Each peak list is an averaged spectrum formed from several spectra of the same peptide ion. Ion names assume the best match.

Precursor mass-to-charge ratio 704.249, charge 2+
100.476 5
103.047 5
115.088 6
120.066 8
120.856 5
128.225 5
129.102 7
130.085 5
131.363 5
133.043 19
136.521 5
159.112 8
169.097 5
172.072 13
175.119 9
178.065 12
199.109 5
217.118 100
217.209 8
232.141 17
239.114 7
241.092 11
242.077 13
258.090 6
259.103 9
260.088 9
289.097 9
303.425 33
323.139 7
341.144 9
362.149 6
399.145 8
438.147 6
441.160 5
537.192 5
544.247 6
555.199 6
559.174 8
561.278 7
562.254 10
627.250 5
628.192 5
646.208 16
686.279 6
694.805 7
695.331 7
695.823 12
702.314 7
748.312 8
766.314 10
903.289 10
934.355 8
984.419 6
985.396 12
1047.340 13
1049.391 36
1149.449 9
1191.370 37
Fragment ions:
* 120.07 = y1 +T
* 217.12 = y2 +P
* 239.11 = b2 +TH
* 399.15 = b3 +C(+57.02)
* 559.17 = b4 +C(+57.02)
* 646.21 = b5 +S
* 903.29 = b7 +PC(+57.02)
* 1191.37 = b9 +C(+57.02)Q
* 199.11 = y2-H2O
* 628.19 = b5-H2O
* 133.04 = imm. C(cam)
Best candidate: THC(+57.02)C(+57.02)SPC(+57.02)C(+57.02)QPT [0.99]
Modifications: carbamidomethylation on C3, carbamidomethylation on C4, carbamidomethylation on C7 and carbamidomethylation on C8 | Chemical formula: C52H82N18O20S4 | Intensity explained: 35% | Order not fixed by the main ion series: T1-H2, P6-C7, C8-Q9

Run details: Species: Escherichia coli. Precursors were fragmented using HCD.